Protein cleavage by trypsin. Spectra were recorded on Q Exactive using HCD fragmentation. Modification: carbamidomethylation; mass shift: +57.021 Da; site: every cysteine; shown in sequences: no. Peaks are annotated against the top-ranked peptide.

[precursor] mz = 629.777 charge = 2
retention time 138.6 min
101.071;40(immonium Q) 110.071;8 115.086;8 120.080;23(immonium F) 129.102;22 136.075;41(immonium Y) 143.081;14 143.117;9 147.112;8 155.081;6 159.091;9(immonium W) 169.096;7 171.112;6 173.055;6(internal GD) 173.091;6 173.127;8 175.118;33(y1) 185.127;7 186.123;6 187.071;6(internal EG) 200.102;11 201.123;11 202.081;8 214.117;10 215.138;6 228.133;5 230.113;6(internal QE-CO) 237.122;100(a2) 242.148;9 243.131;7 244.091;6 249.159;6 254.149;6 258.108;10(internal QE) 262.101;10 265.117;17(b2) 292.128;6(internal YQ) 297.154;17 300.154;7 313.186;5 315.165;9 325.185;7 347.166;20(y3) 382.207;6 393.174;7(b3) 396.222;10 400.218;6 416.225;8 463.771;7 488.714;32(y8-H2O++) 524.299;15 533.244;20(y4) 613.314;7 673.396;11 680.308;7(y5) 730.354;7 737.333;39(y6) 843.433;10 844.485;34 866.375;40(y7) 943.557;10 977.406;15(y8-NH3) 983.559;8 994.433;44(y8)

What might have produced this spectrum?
{"TYQEGFWGDR": 0.99}